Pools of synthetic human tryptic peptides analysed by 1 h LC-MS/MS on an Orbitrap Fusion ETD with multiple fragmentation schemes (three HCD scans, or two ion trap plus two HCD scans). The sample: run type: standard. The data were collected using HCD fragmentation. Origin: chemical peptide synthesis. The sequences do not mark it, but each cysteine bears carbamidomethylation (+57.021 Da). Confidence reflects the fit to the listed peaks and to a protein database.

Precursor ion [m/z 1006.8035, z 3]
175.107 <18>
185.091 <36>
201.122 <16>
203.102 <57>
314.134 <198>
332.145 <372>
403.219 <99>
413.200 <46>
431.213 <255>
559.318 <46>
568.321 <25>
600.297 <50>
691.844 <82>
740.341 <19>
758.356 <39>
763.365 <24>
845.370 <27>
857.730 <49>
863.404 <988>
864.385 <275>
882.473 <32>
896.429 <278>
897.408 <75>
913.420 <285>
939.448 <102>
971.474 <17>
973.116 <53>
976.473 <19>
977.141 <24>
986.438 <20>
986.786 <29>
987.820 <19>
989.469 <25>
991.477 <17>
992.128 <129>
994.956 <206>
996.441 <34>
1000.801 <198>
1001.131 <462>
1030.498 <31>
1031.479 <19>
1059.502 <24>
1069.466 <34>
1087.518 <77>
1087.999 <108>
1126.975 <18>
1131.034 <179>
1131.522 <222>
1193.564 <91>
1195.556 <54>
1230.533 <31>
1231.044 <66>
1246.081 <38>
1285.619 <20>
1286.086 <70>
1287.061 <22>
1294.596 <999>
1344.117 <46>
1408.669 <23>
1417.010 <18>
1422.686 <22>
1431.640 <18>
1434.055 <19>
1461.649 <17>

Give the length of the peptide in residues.
It has 27 residues.

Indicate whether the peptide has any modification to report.
No, none.

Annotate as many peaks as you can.
559.318 is y5 | 882.473 is y8 | 568.321 is y10++ | 691.844 is y12++ | 913.420 is y16++ | 994.956 is y17++ | 1087.518 is y19++ | 1131.034 is y20++ | 1195.556 is y21++ | 1246.081 is y22++ | 1294.596 is y23++ | 1344.117 is y24++ | 1408.669 is y25++ | 973.116 is y26+++ | 203.102 is b2 | 332.145 is b3 | 431.213 is b4 | 758.356 is b7 | 1030.498 is b10 | 1193.564 is b11 | 1230.533 is b22++ | 986.438 is y17-NH3++ | 1286.086 is y23-NH3++ | 185.091 is b2-H2O | 314.134 is b3-H2O | 413.200 is b4-H2O | 740.341 is b7-H2O | 175.107 is a2 | 403.219 is a4 | 1000.801 is parent-H2O+++ | 1001.131 is parent-NH3+++ | 600.297 is PTESGK internal | 1231.044 is b22++ 13C

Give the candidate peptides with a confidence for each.
- TTEVPTESGKYPCGESCPRPPETPVSR (very strong)